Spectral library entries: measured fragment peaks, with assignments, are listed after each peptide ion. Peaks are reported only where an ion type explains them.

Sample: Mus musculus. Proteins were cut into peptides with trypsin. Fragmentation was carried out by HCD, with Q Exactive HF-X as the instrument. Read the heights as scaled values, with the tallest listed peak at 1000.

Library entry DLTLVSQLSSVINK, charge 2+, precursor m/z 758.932
1. 129.102:1000 = y1-H2O
2. 130.086:61 = y1-NH3
3. 147.113:111 = y1
4. 187.144:180 = internal LT-CO
5. 197.129:78 = internal LT-H2O
6. 201.123:400 = a2
7. 215.139:300 = internal LT
8. 229.118:365 = b2
9. 244.129:72 = y2-NH3
10. 261.156:302 = y2
11. 312.155:810 = b3-H2O
12. 329.182:56 = internal SQL
13. 330.166:636 = b3
14. 374.240:255 = y3
15. 425.239:556 = b4-H2O
16. 443.251:244 = b4
17. 473.308:87 = y4
18. 514.322:57 = a5
19. 524.307:61 = b5-H2O
20. 542.321:117 = b5
21. 560.344:154 = y5
22. 647.374:319 = y6
23. 870.495:70 = b8
24. 888.519:129 = y8
25. 958.514:64 = y9-NH3
26. 975.547:903 = y9
27. 1074.617:449 = y10
28. 1187.693:110 = y11
Match confidence: 99%

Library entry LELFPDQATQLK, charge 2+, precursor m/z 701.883
1. 101.071:30 = imm. Q
2. 102.056:43 = imm. E
3. 120.081:301 = imm. F
4. 129.102:503 = y1-H2O
5. 130.087:46 = y1-NH3
6. 147.113:85 = y1
7. 213.087:36 = internal PD
8. 215.139:302 = a2
9. 233.165:122 = internal LF-CO
10. 243.134:1000 = b2
11. 260.197:28 = y2
12. 261.160:45 = internal LF
13. 341.146:62 = internal PDQ
14. 356.218:381 = b3
15. 388.255:30 = y3
16. 412.181:31 = internal PDQA
17. 450.743:190 = y8^2
18. 489.304:78 = y4
19. 524.278:75 = y9^2
20. 560.344:55 = y5
21. 671.373:31 = y6-NH3
22. 688.402:90 = y6
23. 803.428:61 = y7
24. 882.463:33 = y8-H2O
25. 900.479:747 = y8
26. 1047.547:158 = y9
27. 1160.639:68 = y10
Match confidence: 99%

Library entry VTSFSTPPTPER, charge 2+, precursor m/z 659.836
1. 102.056:128 = imm. E
2. 120.081:319 = imm. F
3. 173.128:232 = a2
4. 175.119:376 = y1
5. 183.114:132 = b2-H2O
6. 201.124:264 = b2
7. 270.147:166 = b3-H2O
8. 348.690:215 = y6^2
9. 401.218:100 = y3
10. 599.317:179 = y5
11. 696.367:1000 = y6
12. 797.421:256 = y7
13. 884.441:379 = y8
14. 1031.518:116 = y9
15. 1118.547:266 = y10
Match confidence: 99%

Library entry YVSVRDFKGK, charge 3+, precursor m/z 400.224
1. 84.081:218 = imm. K-NH3
2. 101.108:26 = imm. K
3. 120.081:73 = imm. F
4. 129.102:502 = y1-H2O
5. 130.087:101 = y1-NH3
6. 136.076:1000 = imm. Y
7. 147.113:137 = y1
8. 186.124:74 = y2-H2O
9. 187.109:38 = y2-NH3
10. 204.134:212 = y2
11. 235.144:395 = a2
12. 263.138:23 = b2
13. 332.227:28 = y3
14. 425.251:22 = y7^2
15. 458.235:76 = internal SVRD
16. 459.760:104 = y8-H2O^2
17. 460.256:68 = y8-NH3^2
18. 468.767:521 = y8^2
19. 479.297:47 = y4
20. 509.293:64 = y9-H2O^2
21. 518.301:269 = y9^2
22. 733.399:146 = y6-NH3
23. 832.468:59 = y7-NH3
Match confidence: 99%